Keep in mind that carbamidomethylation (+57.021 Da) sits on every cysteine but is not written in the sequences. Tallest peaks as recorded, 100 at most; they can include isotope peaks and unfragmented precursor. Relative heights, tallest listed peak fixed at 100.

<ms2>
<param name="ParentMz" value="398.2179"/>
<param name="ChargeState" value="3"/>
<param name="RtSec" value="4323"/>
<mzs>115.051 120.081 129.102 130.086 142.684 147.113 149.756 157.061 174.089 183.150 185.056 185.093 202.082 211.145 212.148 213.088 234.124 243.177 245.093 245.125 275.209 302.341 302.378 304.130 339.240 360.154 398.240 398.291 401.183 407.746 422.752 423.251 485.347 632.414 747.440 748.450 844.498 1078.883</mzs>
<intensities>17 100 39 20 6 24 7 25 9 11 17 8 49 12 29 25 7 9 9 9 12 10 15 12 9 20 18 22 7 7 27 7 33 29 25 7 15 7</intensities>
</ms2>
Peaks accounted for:
120.081,imm F
129.102,y1-H2O
130.086,y1-NH3
147.113,y1
174.089,a2
183.150,internal-PL-CO
185.056,b2-NH3
185.093,internal-PD-CO
202.082,b2
211.145,internal-PL
213.088,internal-PD
243.177,y4++
275.209,y2
339.240,internal-PLK
360.154,internal-FPD
422.752,y7++
423.251,y7++ M+1
485.347,y4
632.414,y5
747.440,y6
844.498,y7
Leading candidate: SNFPDFPLKK
Confidence: 99%
Other possibilities: none
PTMs: none
Formula: C57H85N13O15
Error: +2.6 ppm
Explained intensity: 70%
Backbone bonds with an ion: 7 of 9
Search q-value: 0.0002
Protein match: Probable proline--tRNA ligase, mitochondrial (AIM10, P39965)
Protein positions: 333-342
Residues the ladder does not order: S1-N2, P7-L8

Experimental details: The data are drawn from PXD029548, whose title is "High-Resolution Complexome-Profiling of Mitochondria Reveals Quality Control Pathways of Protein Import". Derived from Saccharomyces cerevisiae. Conditions of this sample: material: isolated mitochondria; extract: digitonin-solubilised protein complexes, blue native gel slice; fraction: gel slice 113. The proteins underwent trypsin digestion. Instrument used: Orbitrap Exploris 480.